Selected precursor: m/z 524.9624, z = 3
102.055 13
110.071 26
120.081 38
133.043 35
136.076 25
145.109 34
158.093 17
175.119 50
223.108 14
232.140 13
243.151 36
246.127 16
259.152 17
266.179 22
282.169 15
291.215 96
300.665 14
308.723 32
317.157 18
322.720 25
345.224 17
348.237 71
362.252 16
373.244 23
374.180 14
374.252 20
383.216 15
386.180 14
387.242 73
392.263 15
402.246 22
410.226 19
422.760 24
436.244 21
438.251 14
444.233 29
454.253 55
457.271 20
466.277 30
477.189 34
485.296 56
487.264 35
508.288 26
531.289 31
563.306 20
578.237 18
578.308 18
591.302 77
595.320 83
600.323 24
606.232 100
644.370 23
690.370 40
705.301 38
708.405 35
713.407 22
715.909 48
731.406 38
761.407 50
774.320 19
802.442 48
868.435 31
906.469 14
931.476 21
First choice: [iTRAQ4plex]-NANFVAVLDHGK[iTRAQ4plex]
Confidence: almost certain
Other contenders: none in contention
Theoretical neutral mass: 1571.8664 Da; Error: -0.6 ppm; Matched intensity: 32%; Bond coverage: 10 of 11; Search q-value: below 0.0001; Species: Mus musculus; Stretches of unproven order: A2-N3
Fragment assignments: 291.215 = y_1 +K[iTRAQ4plex] | 348.237 = y_2 +G | 485.296 = y_3 +H | 243.151 = y_3 2+ | 600.323 = y_4 +D | 300.665 = y_4 2+ | 713.407 = y_5 +L | 259.152 = b_1 +[iTRAQ4plex]-N | 444.233 = b_3 +AN | 591.302 = b_4 +F | 690.370 = b_5 +V | 761.407 = b_6 +A | 563.306 = a_4 | 110.071 = imm H | 120.081 = imm F | 145.109 = tag ion

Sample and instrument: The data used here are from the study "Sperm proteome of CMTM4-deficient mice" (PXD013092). The sample originates from Mus musculus. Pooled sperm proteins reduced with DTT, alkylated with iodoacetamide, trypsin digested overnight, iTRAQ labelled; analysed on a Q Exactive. The sample: material: sperm; itraq mix: Cmtm4 knockout and wild type. Digested with trypsin. Instrument | Q Exactive.